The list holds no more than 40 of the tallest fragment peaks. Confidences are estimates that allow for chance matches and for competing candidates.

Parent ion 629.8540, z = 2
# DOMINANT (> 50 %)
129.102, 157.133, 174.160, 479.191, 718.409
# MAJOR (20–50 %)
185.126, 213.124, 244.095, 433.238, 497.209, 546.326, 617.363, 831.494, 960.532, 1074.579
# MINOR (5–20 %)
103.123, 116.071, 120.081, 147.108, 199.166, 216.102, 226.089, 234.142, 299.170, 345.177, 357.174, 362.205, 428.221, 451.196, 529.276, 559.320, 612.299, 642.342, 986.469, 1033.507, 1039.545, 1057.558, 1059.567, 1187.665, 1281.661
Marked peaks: 129.102 -> y1-H2O, 157.133 -> a2, 185.126 -> b2, 234.142 -> y2, 299.170 -> b3, 345.177 -> y3-NH3, 357.174 -> int LNE, 362.205 -> y3, 428.221 -> b4, 433.238 -> y4, 529.276 -> y10-NH3^2+, 546.326 -> y5, 617.363 -> y6, 642.342 -> b6, 718.409 -> y7, 831.494 -> y8, 960.532 -> y9, 1057.558 -> y10-NH3, 1074.579 -> y10, 1187.665 -> y11
Peptide: ALNELTAIAQSK (0.99)
Calculated monoisotopic mass: 1257.6929 Da; Cleavages seen: 10 of 11; Neutral mass: 1257.693 Da; Order taken from the database: S11-K12

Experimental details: Digested with trypsin.